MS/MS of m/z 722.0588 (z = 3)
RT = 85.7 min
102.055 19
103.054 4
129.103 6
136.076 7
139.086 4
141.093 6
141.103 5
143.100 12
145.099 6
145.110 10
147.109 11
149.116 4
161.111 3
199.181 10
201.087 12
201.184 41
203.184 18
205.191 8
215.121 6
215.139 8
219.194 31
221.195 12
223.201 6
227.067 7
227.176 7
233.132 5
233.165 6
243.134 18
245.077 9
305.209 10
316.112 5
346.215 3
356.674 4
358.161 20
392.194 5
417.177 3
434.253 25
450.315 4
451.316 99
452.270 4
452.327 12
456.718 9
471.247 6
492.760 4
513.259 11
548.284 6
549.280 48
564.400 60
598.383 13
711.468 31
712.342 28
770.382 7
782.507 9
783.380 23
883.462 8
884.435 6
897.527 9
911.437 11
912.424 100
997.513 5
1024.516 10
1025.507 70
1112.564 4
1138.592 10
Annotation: 102.055 (imm. E); 136.076 (imm. Y); 199.181 (internal LL-CO); 201.087 (internal AE); 215.139 (internal EL-CO); 227.067 (internal ED-H2O); 227.176 (internal LL); 243.134 (internal EL); 245.077 (internal ED); 305.209 (cleaved tag); 316.112 (internal EDA); 358.161 (internal LED); 434.253 (b1); 451.316 (y1); 471.247 (internal LLED); 549.280 (b2); 564.400 (y2); 711.468 (y3); 712.342 (b3); 782.507 (y4); 783.380 (b4); 897.527 (y5); 912.424 (b5); 997.513 (a6); 1025.507 (b6); 1138.592 (b7)
Match: [iTRAQ8plex]-EN[Deamidated]YAELLEDAFLK[iTRAQ8plex] (99%)
PTMs: an iTRAQ 8-plex tag on the N-terminus, deamidation on N2 and an iTRAQ 8-plex tag on K13
Theoretical neutral mass: 2163.1561 Da
Mass error: -0.7 ppm
Protein: Collagen alpha-1(VI) chain (COL6A1, P12109)
Residues: 791-803
Taxon: Homo sapiens
Residues the ladder does not order: none

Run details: The origin of the sample is Homo sapiens. Sample details: material: uterosacral ligament connective tissue. The digestion used trypsin. Note that the instrument was Q Exactive.